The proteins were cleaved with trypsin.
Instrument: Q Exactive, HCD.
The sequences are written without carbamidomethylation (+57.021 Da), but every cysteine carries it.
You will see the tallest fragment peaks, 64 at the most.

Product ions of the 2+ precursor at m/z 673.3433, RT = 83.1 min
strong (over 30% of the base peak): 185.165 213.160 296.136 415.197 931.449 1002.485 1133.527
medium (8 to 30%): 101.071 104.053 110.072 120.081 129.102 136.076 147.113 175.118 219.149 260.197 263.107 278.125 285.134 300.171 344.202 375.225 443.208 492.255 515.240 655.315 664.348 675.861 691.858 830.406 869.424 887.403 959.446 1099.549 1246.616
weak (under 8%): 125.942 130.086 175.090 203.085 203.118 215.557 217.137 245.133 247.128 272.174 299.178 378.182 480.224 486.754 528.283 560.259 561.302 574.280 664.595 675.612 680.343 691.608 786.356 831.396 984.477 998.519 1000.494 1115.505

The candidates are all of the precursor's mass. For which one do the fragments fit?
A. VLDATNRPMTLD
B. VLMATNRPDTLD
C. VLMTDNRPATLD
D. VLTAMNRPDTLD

Candidate B: VLMATNRPDTLD.

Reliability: 90%
Other candidates: VIMATNRPDTLD (10%)
Matched peaks, taking the likeliest candidate: y2 (247.13) | y5 (560.26) | y7 (830.41) | y8 (931.45) | y9 (1002.49) | y10 (1133.53) | y11 (1246.62) | b2 (213.16) | b3 (344.20) | b9 (998.52) | b10 (1099.55) | y9-H2O (984.48) | y10-H2O (1115.51) | a2 (185.17) | precursor-H2O++ (664.35) | int MA-CO (175.09) | int MA (203.09) | int LM-CO (217.14) | int LM (245.13) | imm M (104.05)